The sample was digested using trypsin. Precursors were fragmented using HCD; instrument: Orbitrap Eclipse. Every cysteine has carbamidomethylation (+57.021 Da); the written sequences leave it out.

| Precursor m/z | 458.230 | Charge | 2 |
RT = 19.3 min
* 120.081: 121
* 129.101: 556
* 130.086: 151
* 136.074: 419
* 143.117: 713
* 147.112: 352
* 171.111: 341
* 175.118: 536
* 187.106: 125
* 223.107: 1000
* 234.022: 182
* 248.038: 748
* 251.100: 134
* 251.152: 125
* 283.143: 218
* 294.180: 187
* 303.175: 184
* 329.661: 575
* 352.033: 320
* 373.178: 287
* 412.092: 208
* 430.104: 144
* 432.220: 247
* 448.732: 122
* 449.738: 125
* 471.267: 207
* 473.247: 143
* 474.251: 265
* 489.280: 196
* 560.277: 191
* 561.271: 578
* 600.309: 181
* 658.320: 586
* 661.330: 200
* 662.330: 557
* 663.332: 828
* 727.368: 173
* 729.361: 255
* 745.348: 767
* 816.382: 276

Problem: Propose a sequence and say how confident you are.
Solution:
1. AVSPEEGAR, secure

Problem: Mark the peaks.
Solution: 745.348 is y_7+; 143.117 is a_2+; 658.320 is y_6+; 561.271 is y_5+; 329.661 is y_6++; 175.118 is y_1+; 171.111 is b_2+; 373.178 is y_7++; 432.220 is y_4+; 303.175 is y_3+

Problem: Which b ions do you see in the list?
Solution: b2.

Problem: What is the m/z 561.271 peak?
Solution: Ion: y_5+. m/z: 561.271. Corresponds to the last 5 residues (EEGAR), charge 1+.